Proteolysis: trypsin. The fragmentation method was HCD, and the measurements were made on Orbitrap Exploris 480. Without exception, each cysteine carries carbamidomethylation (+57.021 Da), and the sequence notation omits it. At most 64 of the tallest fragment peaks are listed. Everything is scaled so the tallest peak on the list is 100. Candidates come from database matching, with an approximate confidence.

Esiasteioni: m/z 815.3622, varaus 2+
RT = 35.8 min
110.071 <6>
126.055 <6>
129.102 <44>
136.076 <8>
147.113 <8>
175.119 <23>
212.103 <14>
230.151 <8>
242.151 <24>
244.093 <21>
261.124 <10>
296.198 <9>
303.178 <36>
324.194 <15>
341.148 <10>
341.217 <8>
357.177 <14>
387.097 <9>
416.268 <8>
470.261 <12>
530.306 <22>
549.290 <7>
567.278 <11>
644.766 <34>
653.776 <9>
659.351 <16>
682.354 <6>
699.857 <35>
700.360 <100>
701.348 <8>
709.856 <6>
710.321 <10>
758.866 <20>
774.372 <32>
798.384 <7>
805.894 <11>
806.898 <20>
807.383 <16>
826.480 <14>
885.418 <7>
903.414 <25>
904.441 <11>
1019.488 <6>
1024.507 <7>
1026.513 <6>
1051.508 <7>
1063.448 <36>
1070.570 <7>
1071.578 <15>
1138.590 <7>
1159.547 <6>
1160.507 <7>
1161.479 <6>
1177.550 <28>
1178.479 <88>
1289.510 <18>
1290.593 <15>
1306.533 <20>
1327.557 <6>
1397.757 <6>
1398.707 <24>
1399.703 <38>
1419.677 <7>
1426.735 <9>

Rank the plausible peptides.
(-17.03)-QVIQDCEDENIQR, probability 99%

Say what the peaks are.
- y1, 175.119
- a3, 296.198
- y2, 303.178
- b3, 324.194
- int. VIQ, 341.217
- int. IQD, 357.177
- y3, 416.268
- y4, 530.306
- b5, 567.278
- y10-H2O^2, 644.766
- y10^2, 653.776
- y5, 659.351
- y11^2, 710.321
- y6, 774.372
- y7-H2O, 885.418
- y7, 903.414
- y8, 1063.448
- y9, 1178.479
- y10-NH3, 1289.510
- y10, 1306.533
- b11, 1327.557

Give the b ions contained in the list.
b3, b5 and b11.

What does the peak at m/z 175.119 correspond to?
That's y1 at m/z 175.119, in other words the last residue (R), charge 1+.

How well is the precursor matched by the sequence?
The error is -0.1 ppm relative to the theoretical m/z of 815.3623.